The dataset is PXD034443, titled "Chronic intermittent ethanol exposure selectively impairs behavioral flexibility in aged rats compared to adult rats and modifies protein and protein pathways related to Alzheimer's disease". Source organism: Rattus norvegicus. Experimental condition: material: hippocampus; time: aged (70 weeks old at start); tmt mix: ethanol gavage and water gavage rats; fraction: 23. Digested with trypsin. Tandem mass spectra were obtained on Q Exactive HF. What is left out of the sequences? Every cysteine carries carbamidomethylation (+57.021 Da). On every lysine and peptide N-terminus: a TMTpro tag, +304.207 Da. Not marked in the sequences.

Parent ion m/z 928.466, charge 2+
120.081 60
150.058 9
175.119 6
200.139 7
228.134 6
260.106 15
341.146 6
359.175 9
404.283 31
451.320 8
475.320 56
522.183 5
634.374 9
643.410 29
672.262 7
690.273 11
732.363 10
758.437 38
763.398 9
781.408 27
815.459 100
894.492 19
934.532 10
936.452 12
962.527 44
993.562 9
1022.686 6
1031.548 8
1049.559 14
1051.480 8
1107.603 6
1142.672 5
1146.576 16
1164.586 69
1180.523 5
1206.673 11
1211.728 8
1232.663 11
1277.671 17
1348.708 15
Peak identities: y1 (150.058), b1 (404.283), b2 (475.320), b4 (643.410), b5 (758.437), b6 (815.459), b7 (962.527), b8 (1049.559), b9 (1164.586), b10 (1277.671), b11 (1348.708), y3-H2O (359.175), b8-H2O (1031.548), b9-H2O (1146.576), a7 (934.532), internal QV-CO (200.139), internal QV (228.134), internal MQ (260.106), internal PADG (341.146), imm(F) (120.081)
Proposed peptide: VAPADGFSDLAMQVM, probability 99%
Molecular formula: C75[13C]7H131N17[15N]2O25S2; Monoisotopic mass: 1854.9180 Da; Matched intensity: 74%; Backbone bonds with an ion: 11 of 14; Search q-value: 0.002; From protein: Golgi apparatus protein 1 (Glg1, Q62638); Protein's organism: Rattus norvegicus; Specificity: one end was not made by the enzyme; Residues whose order the peaks leave open: P3-A4, M12-V14